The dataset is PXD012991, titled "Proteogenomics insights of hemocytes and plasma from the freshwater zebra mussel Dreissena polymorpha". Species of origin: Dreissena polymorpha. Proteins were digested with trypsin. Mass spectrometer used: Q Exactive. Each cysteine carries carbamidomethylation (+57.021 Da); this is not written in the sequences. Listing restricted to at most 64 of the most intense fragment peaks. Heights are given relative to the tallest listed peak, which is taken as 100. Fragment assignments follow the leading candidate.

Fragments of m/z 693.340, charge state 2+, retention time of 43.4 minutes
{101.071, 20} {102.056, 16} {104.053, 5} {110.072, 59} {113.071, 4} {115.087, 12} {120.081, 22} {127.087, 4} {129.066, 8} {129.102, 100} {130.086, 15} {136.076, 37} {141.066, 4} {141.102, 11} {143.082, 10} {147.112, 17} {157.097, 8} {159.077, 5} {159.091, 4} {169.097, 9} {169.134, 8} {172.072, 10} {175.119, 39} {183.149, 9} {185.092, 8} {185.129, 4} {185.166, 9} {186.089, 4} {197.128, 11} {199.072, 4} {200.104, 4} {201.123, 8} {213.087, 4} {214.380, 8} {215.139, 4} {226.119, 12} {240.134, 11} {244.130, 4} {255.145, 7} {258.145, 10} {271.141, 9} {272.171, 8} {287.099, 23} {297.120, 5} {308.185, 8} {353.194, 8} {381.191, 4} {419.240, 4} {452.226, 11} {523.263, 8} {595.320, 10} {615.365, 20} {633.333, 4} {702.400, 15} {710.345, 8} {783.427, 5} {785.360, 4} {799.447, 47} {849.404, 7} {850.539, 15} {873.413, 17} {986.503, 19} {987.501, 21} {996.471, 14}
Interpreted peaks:
y1 175.119
immonium Y 136.076
b3 287.099
y7 M+1 987.501
y7 986.503
y6 873.413
immonium E 102.056
y4 595.320
b2 172.072
y5 710.345
What it could be:
1) GNDILYDYEKR, 99%
Mods: none
Calculated mass: 1384.6623 Da
Residues whose order the peaks leave open: G1-N2, Y8-K10